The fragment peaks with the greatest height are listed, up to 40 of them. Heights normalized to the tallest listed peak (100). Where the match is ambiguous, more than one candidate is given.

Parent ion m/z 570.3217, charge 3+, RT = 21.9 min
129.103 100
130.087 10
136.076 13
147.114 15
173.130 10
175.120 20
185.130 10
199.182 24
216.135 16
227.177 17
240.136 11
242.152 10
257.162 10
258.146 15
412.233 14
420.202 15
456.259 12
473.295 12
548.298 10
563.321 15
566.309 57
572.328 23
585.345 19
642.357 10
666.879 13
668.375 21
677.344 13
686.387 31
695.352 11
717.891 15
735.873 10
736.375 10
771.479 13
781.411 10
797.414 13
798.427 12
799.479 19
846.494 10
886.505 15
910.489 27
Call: DRSILTLSKEPGHQK (very high)
Elemental formula: C73H125N23O24; Backbone bonds with an ion: 9 of 14; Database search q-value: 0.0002; Protein: Structure-specific endonuclease subunit SLX4 (SLX4, Q8IY92); Protein's organism: Homo sapiens; Observed mass: 1707.943 Da; Stretches of unproven order: D1-L5, P11-G12
Peak annotations: y1-H2O 129.10, y1-NH3 130.09, y1 147.11, internal-IL-CO 199.18, internal-SK 216.14, internal-IL 227.18, y2-H2O 257.16, y2-NH3 258.15, y3 412.23, internal-PGHQ 420.20, b10-H2O++ 563.32, y5 566.31, b10++ 572.33, b5 585.35, b6-H2O 668.38, y6-H2O 677.34, b6 686.39, y6 695.35, b13++ 717.89, a7 771.48, b7 799.48, b8 886.51, y8 910.49

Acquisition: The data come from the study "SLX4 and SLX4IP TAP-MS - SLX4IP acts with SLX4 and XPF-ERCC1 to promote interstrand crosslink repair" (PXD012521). The sample was prepared from Homo sapiens. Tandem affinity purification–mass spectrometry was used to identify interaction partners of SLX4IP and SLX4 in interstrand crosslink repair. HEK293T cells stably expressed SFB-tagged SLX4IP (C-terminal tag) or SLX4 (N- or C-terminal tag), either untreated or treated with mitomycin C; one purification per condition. Experimental condition: strain: HEK293T; material: cells; treatment: untreated; extract: tandem affinity purification (streptavidin and S-protein beads). The protease here was trypsin. Instrument = Q Exactive; fragmentation = HCD.